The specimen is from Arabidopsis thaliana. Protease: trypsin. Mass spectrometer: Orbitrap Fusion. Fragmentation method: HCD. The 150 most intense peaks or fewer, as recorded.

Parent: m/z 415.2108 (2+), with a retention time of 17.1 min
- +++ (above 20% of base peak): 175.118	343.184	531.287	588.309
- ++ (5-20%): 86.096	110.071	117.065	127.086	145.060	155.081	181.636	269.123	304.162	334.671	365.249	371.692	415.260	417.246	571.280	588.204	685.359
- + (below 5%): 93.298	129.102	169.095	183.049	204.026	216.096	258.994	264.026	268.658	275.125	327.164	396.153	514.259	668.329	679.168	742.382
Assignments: y(1) at 175.118; y(2) at 304.162; y(3) at 417.246; y(4) at 531.287; y(5) at 588.309; y(6) at 685.359; y(6)^2 at 343.184; y(7) at 742.382; y(7)^2 at 371.692; b(2) at 145.060; y(4)-NH3 at 514.259; y(5)-NH3 at 571.280; y(6)-NH3 at 668.329; y(6)-NH3^2 at 334.671; b(5)-NH3 at 396.153; a(2) at 117.065; int. GP-CO at 127.086; int. GP at 155.081; int. PGN at 269.123; immonium L/I at 86.096
Rank 1: SGPGNLER
Probability: 0.99
Formula: C33H56N12O13 | Explained intensity: 83% | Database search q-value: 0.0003 | From protein: At5g52960 (MNB8.2, Q9LVV6) | Organism: Arabidopsis thaliana